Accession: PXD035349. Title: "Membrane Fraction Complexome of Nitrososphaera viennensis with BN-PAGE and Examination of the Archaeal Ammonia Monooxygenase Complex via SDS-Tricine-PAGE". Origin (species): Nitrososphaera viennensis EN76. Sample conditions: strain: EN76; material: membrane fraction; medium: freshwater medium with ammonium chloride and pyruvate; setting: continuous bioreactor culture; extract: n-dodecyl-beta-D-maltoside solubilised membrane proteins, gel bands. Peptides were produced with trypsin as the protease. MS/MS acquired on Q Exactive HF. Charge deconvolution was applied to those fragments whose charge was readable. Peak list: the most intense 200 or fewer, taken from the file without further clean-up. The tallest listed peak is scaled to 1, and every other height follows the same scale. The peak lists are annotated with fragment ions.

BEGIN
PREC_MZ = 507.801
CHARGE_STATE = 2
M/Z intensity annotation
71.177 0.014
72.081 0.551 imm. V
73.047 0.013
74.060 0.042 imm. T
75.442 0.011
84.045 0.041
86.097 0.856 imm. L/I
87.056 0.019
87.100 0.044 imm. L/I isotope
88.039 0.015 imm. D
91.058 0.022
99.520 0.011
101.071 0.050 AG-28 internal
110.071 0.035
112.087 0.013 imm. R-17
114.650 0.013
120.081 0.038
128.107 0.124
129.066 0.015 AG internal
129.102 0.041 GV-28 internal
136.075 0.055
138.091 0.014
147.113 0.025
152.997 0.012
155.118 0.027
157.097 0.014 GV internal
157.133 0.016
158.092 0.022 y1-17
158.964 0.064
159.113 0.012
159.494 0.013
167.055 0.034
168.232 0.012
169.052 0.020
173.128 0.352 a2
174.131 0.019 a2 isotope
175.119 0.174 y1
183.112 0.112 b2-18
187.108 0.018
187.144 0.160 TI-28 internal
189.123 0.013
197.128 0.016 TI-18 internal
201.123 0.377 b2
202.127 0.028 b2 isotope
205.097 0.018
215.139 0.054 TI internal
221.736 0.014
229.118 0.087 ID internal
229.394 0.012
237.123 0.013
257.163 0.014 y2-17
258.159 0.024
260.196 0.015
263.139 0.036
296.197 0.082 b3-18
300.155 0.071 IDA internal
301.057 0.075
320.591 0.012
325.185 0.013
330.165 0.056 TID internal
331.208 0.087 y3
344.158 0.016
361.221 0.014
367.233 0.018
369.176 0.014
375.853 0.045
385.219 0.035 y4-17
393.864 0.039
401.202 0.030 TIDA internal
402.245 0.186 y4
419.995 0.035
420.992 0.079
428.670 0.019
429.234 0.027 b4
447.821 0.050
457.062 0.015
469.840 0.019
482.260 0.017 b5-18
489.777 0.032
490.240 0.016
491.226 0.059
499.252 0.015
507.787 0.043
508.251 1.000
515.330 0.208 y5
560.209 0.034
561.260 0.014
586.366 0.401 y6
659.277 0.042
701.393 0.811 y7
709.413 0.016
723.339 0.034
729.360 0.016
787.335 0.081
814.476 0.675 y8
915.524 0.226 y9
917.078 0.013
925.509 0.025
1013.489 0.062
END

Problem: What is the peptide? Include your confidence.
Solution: {"VTIDAIAGVR": "confident, 99%"}